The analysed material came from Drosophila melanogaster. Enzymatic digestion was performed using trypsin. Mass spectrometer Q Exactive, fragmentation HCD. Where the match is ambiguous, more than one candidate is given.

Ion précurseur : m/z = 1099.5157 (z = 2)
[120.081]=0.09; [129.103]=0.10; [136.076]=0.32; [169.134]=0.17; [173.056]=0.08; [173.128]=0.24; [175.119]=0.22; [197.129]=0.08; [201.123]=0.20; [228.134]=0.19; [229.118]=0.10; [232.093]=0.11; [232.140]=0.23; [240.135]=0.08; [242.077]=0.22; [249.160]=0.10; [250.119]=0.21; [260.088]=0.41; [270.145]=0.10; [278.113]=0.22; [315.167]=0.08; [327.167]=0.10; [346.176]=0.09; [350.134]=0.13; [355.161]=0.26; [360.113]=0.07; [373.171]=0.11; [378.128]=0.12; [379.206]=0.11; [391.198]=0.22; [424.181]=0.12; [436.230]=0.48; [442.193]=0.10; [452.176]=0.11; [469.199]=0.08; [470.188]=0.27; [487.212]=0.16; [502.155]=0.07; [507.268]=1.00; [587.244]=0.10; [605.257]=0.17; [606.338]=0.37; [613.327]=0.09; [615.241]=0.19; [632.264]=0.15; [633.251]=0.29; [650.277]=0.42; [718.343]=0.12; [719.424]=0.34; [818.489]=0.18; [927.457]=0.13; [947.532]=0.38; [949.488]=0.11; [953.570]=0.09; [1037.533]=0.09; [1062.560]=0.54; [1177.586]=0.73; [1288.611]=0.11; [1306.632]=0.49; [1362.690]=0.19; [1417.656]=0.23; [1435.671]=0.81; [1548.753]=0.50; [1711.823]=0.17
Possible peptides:
  DGSLNYIEEN[Deamidated]DEVLVAGFGR	99%
Mods: deamidation on N10
Elemental formula: C95H144N24O36
Intensity explained: 81%
Bonds covered: 18 of 19
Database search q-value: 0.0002
Organism: Drosophila melanogaster
Neutral mass: 2197.017 Da
Stretches of unproven order: D1-G2
Peak assignments:
175.12 y1
232.14 y2
379.21 y3
436.23 y4
507.27 y5
606.34 y6
719.42 y7
818.49 y8
947.53 y9
1062.56 y10
1177.59 y11
1306.63 y12
1435.67 y13
718.34 y13 2+
1548.75 y14
1711.82 y15
173.06 b2
260.09 b3
373.17 b4
487.21 b5
650.28 b6
1288.61 y12-H2O
1417.66 y13-H2O
242.08 b3-H2O
355.16 b4-H2O
469.20 b5-H2O
470.19 b5-NH3
632.26 b6-H2O
633.25 b6-NH3
232.09 a3
173.13 int. SL-CO
201.12 int. SL
228.13 int. LN
229.12 int. EV
250.12 int. NY-CO
278.11 int. NY
315.17 int. SLN
391.20 int. LNY
120.08 F immonium
136.08 Y immonium